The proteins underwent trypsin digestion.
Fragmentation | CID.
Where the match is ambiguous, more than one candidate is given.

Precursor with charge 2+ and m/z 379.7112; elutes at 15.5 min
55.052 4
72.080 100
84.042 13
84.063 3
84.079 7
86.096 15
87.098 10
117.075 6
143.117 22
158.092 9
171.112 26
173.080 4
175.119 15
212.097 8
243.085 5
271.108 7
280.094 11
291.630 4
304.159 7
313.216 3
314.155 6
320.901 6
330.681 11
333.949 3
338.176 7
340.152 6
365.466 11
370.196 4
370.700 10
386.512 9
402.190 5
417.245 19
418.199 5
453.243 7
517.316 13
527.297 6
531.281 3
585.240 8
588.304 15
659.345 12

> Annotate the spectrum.
72.080 [immonium V], 171.112 [b2], 143.117 [a2], 175.119 [y1], 588.304 [y5], 86.096 [immonium L/I], 659.345 [y6], 370.700 [parent-H2O++], 158.092 [y1-NH3], 418.199 [y3], 531.281 [y4]

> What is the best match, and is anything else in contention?
1. VAGLENR, almost certain, 98%